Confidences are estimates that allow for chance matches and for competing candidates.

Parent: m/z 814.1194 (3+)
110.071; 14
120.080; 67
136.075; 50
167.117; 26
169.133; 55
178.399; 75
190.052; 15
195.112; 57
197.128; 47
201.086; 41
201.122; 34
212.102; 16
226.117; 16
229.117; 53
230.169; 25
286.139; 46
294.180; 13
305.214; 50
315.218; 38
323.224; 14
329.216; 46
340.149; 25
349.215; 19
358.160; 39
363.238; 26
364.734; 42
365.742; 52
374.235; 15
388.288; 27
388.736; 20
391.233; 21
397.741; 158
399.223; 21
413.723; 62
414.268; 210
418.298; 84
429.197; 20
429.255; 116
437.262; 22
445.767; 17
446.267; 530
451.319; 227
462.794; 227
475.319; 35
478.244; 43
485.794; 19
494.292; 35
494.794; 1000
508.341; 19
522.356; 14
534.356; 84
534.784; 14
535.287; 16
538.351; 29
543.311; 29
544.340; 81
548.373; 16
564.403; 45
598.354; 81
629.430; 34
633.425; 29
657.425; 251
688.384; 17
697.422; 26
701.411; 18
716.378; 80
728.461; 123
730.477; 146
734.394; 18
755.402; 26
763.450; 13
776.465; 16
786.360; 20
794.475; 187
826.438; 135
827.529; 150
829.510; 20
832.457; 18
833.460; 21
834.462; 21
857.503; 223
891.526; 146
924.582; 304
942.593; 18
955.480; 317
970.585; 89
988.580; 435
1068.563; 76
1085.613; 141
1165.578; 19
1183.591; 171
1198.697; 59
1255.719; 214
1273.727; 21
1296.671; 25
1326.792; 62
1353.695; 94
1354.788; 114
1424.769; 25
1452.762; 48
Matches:
1. [TMTpro]-LGS[Phospho]IAEIDLGVPPPVM[Oxidation]K[TMTpro] | 0.99
PTMs: a TMTpro tag on the N-terminus, phosphorylation on S3, oxidation on M16 and a TMTpro tag on K17 | Formula: C95[13C]14H185N20[15N]4O33PS | Precursor error: +0.8 ppm | Share of listed intensity explained: 83% | Backbone bonds with an ion: 15 of 16 | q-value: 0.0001 | Protein match: Serrate RNA effector molecule homolog (SRRT, Q9BXP5) | Residues: 134-150 | Protein's organism: Homo sapiens | Observed mass: 2439.336 Da
Fragment annotation: [(451.319, "y1 +K[TMTpro]"), (598.354, "y2 +M[Oxidation]"), (697.422, "y3 +V"), (349.215, "y3^2+"), (794.475, "y4 +P"), (397.741, "y4^2+"), (891.526, "y5 +P"), (446.267, "y5^2+"), (988.580, "y6 +P"), (494.794, "y6^2+"), (418.298, "b1 +[TMTpro]-L"), (475.319, "b2 +G"), (755.402, "b4 +S[Phospho]I"), (826.438, "b5 +A"), (955.480, "b6 +E"), (1068.563, "b7 +I"), (1183.591, "b8 +D"), (1296.671, "b9 +L"), (1353.695, "b10 +G"), (1452.762, "b11 +V"), (534.356, "y2-CH4SO"), (633.425, "y3-CH4SO"), (730.477, "y4-CH4SO"), (776.465, "y4-H2O"), (365.742, "y4-CH4SO^2+"), (827.529, "y5-CH4SO"), (414.268, "y5-CH4SO^2+"), (924.582, "y6-CH4SO"), (462.794, "y6-CH4SO^2+"), (544.340, "b3-H3PO4"), (657.425, "b4-H3PO4"), (728.461, "b5-H3PO4"), (857.503, "b6-H3PO4"), (970.585, "b7-H3PO4"), (1085.613, "b8-H3PO4"), (1165.578, "b8-H2O"), (1198.697, "b9-H3PO4"), (1255.719, "b10-H3PO4"), (1354.788, "b11-H3PO4"), (1424.769, "a11"), (167.117, "int PP-CO"), (169.133, "int VP-CO"), (195.112, "int PP"), (197.128, "int VP"), (201.086, "int AE"), (201.122, "int ID-CO"), (229.117, "int ID"), (286.139, "int DLG"), (294.180, "int VPP"), (340.149, "int EID-H2O"), (358.160, "int EID"), (391.233, "int VPPP"), (399.223, "int IDLG"), (429.197, "int AEID"), (305.214, "tag ion")]

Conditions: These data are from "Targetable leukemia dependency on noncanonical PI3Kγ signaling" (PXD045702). Sampled organism(s): Homo sapiens. The sample: extract: phosphopeptide enrichment (Fe-NTA). Cleavage enzyme: trypsin. Instrument: Orbitrap Fusion Lumos (fragmentation by HCD).